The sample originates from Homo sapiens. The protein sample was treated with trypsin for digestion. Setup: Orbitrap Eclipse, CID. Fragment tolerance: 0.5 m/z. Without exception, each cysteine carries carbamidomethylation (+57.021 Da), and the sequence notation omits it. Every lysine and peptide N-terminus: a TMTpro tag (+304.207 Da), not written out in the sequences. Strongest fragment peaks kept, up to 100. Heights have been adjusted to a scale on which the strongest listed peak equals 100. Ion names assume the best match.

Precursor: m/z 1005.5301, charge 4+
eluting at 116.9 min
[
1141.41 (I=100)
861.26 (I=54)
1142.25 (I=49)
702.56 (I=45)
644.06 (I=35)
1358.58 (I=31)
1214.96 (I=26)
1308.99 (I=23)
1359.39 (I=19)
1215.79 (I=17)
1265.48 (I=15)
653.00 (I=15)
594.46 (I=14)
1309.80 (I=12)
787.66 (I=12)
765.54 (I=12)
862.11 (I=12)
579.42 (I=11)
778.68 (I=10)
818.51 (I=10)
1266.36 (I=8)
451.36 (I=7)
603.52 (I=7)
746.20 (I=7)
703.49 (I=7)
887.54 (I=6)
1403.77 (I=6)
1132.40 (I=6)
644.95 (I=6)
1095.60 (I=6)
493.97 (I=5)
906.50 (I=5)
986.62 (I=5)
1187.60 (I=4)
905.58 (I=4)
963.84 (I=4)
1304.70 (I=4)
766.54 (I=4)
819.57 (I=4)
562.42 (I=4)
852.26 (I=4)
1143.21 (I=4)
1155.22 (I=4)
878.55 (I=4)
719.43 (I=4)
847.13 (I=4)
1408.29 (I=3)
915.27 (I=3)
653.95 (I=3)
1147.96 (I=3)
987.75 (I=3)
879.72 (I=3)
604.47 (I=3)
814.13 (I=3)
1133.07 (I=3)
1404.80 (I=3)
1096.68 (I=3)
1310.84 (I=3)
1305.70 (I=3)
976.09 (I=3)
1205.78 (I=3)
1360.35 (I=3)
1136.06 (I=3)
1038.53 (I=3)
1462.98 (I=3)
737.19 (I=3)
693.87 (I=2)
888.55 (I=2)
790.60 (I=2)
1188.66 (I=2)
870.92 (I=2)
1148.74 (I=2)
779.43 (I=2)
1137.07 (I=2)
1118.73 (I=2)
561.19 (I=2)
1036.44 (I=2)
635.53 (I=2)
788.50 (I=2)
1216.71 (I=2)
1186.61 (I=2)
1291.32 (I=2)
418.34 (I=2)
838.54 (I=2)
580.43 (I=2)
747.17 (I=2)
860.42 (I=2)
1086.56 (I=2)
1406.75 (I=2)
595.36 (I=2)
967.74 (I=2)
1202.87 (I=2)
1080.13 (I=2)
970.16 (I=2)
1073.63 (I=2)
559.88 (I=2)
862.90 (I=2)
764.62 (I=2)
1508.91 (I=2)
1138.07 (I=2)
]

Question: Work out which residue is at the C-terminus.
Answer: Lysine, i.e. K.

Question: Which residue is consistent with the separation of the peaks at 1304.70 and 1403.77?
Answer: The two peaks differ by 99.07; this matches valine (V), residue mass 99.07.

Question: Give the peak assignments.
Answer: 451.36 [y1], 579.42 [y2], 765.54 [y3], 878.55 [y4], 1038.53 [y5], 1095.60 [y6], 1141.41 [y17(2+)], 1214.96 [y18(2+)], 1265.48 [y19(2+)], 1308.99 [y20(2+)], 1358.58 [y21(2+)], 719.43 [b3], 818.51 [b4], 905.58 [b5], 1118.73 [b7], 1304.70 [b9], 653.00 [b9(2+)], 1403.77 [b10], 702.56 [b10(2+)], 562.42 [y2-NH3], 986.62 [b6-H2O], 580.43 [y2 M+1], 766.54 [y3 M+1], 819.57 [b4 M+1], 987.75 [b6-H2O M+1], 1096.68 [y6 M+1], 1305.70 [b9 M+1], 1404.80 [b10 M+1]

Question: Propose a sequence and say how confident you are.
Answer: IWDVSVNSVVSTFPM(ox)GSTVLDQQLGCLWQK
P(correct): 0.99

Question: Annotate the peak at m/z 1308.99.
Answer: At m/z 1308.99: y20(2+), corresponding to the last 20 residues (STFPMGSTVLDQQLGCLWQK), charge 2+.

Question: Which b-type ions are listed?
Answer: b3, b4, b5, b7, b9 and b10.

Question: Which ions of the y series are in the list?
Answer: y1, y2, y3, y4, y5, y6, y17, y18, y19, y20 and y21.

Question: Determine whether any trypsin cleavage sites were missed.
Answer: It has none.